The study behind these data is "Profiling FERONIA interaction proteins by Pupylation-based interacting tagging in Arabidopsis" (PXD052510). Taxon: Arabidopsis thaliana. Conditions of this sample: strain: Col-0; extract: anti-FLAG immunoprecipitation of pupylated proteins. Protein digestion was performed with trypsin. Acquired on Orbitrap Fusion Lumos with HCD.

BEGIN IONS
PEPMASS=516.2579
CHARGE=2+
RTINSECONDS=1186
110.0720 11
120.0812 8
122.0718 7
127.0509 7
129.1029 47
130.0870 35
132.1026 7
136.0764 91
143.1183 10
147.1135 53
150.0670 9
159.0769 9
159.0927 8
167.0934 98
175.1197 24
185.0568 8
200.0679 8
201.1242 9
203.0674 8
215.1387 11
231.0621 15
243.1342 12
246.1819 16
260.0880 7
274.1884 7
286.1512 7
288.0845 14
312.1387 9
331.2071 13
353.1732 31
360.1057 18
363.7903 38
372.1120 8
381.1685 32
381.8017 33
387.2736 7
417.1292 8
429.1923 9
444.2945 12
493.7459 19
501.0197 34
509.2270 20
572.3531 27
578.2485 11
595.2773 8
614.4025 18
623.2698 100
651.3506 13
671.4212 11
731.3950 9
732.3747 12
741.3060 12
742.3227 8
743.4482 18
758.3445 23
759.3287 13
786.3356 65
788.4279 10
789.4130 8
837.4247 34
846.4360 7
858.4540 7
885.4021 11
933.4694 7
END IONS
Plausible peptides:
* H[Carbamidomethyl]WQNYVK, more likely than not
* [Carbamidomethyl]-HWQNYVK, less likely
Annotated peaks (first sequence): 110.0720 immonium H; 129.1029 y1-H2O; 130.0870 y1-NH3; 136.0764 immonium Y; 147.1135 y1; 159.0927 immonium W; 167.0934 a1; 246.1819 y2; 312.1387 b4^2; 353.1732 a2; 381.1685 b2; 429.1923 int WQN; 509.2270 b3; 595.2773 a4; 623.2698 b4; 651.3506 y5; 758.3445 a5; 786.3356 b5; 837.4247 y6; 885.4021 b6